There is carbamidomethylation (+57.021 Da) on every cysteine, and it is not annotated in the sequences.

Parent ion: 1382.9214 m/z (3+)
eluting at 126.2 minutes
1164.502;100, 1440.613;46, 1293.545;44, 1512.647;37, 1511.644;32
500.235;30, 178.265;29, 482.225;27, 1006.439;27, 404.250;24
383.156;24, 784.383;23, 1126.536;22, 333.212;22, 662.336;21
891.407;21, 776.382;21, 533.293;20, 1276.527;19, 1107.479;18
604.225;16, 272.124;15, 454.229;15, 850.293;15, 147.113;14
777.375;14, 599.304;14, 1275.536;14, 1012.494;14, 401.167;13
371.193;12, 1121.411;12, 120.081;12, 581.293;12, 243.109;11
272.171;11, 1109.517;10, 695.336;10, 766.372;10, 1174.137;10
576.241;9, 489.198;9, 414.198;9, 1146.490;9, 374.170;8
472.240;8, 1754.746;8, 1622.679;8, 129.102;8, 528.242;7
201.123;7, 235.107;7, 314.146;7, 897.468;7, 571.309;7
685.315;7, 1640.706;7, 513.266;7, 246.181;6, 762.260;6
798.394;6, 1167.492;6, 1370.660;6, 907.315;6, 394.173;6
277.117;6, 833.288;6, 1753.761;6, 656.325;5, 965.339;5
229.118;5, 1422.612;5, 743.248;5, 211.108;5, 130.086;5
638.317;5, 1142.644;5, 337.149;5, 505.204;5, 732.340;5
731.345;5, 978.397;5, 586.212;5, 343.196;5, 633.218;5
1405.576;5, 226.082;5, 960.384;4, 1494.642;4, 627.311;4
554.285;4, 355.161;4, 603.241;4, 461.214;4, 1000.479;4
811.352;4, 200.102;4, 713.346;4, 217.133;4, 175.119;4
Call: EVGDVVGGALDNPFEDDMDGVDFNQAFEGTDDNEEASVK
Match confidence: 0.99
Also possible: none found
Mods: none
Formula: C174H256N44O72S
Error: -0.5 ppm
Share of listed intensity explained: 76%
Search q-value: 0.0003
Protein match: Condensin complex subunit 2 (BRN1, P38170)
Protein positions: 580-618
Protein's organism: Saccharomyces cerevisiae
Observed mass: 4145.742 Da
Stretches of unproven order: E1-V2, G3-D4, P13-F14, E15-F23, N24-Q25
Fragment assignments: {"y11": 1164.502, "y13": 1440.613, "y12": 1293.545, "y14 M+1": 1512.647, "y14": 1511.644, "b5": 500.235, "b5-H2O": 482.225, "y9": 1006.439, "y4": 404.250, "b4-H2O": 383.156, "b9": 784.383, "b12": 1126.536, "y3": 333.212, "y6": 662.336, "y8": 891.407, "y7": 776.382, "y5": 533.293, "y12-NH3": 1276.527, "y10": 1107.479, "int. PFEDD": 604.225, "int. VGD": 272.124, "y1": 147.113, "b6": 599.304, "y12-H2O": 1275.536, "b11": 1012.494, "b4": 401.167, "int. VGDV": 371.193, "immonium F": 120.081, "b6-H2O": 581.293, "int. NQ": 243.109, "b12-NH3": 1109.517, "b8-H2O": 695.336, "b9-H2O": 766.372, "int. PFED": 489.198, "int. ALDN": 414.198, "y11-H2O": 1146.490, "int. PFE": 374.170, "a5": 472.240, "y15-NH3": 1622.679, "y1-H2O": 129.102, "a2": 201.123, "int. NQA": 314.146, "b10": 897.468, "a6": 571.309, "y2": 246.181, "b14": 1370.660, "int. FE": 277.117, "y16": 1753.761, "b7": 656.325, "b2": 229.118, "y13-H2O": 1422.612, "b2-H2O": 211.108, "y1-NH3": 130.086, "b7-H2O": 638.317, "int. DFNQ": 505.204, "int. FNQA": 461.214, "y15-H2O²⁺": 811.352, "int. QA": 200.102, "b8": 713.346}

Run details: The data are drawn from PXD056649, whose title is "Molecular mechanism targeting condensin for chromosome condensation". The specimen is from Saccharomyces cerevisiae. Conditions of this sample: material: recombinant full-length Sgo1 with condensin holo-complex; treatment: BS3 crosslinking; extract: gel band, GluC then trypsin digest. Digest: trypsin. Acquired on Orbitrap Fusion Lumos.